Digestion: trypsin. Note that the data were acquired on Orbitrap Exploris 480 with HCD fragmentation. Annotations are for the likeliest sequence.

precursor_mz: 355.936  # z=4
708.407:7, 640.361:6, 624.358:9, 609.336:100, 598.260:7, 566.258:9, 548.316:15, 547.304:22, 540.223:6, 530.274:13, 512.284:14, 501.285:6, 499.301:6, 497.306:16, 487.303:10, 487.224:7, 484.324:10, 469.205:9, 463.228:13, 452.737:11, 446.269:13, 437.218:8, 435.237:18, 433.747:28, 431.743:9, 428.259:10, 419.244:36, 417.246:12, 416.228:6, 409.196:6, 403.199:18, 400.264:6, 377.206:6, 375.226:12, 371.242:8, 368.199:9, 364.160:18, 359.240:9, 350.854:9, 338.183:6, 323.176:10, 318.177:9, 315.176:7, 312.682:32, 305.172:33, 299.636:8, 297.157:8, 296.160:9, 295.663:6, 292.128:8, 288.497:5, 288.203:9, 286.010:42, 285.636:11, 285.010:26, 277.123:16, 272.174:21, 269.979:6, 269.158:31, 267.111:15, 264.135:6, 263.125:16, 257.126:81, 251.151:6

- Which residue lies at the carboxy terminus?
  Lysine, symbol K.

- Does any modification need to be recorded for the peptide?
  None.

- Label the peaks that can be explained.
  [(269.16, "y(7)+++"), (299.64, "b(5)-H2O++"), (305.17, "y(5)++"), (364.16, "int PHE"), (375.23, "y(3)+"), (431.74, "y(8)++"), (463.23, "int VPHE"), (512.28, "y(4)+"), (598.26, "b(5)-H2O+"), (609.34, "y(5)+"), (708.41, "y(6)+")]

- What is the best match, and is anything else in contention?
  * EKDWGPVPHEVK | 99%

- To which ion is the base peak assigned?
  The peak at m/z 609.336 is y(5)+: the last 5 residues (PHEVK), charge 1+.